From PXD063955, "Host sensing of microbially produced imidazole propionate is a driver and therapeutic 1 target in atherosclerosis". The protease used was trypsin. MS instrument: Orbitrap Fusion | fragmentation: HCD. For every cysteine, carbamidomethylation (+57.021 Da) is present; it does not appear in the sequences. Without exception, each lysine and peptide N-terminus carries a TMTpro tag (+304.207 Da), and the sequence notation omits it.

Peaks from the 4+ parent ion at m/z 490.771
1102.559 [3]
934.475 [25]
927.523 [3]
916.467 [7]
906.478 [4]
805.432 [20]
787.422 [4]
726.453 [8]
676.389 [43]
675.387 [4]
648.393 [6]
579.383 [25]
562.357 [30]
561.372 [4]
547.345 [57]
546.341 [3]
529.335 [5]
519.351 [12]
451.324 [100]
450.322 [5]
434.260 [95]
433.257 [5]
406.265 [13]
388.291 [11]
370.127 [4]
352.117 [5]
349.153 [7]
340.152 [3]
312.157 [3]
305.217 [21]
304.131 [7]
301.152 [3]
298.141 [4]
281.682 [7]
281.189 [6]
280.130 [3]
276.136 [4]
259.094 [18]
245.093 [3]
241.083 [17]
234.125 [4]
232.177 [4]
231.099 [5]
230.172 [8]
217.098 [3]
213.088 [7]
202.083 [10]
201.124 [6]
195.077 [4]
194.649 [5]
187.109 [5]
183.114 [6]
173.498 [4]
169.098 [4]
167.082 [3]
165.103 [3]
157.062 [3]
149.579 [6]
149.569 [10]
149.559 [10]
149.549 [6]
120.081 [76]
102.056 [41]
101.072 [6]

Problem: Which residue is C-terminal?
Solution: That is lysine (K).

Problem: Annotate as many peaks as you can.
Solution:
ion	m/z
y1	451.324
y2	579.383
y3	726.453
y5	927.523
b1	434.260
b2	547.345
b3	676.389
b4	805.432
b5	934.475
y2-H2O	561.372
y2-NH3	562.357
y2-NH3++	281.682
b2-H2O	529.335
b4-H2O	787.422
b5-H2O	916.467
b7-H2O	1102.559
a1	406.265
a2	519.351
a3	648.393
a5	906.478
int VS-H2O	169.098
int VS	187.109
int SN	202.083
int EE-CO	231.099
int EE-H2O	241.083
int EE	259.094
int FQ	276.136
int VSN	301.152
int SNF	349.153
Imm-Q	101.072
Imm-E	102.056
Imm-F	120.081
intact tag	305.217

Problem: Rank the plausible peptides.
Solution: ELEEEVSNFQK
Chance of being right: 0.99
Could also be: n/a

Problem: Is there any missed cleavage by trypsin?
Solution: Count: 0.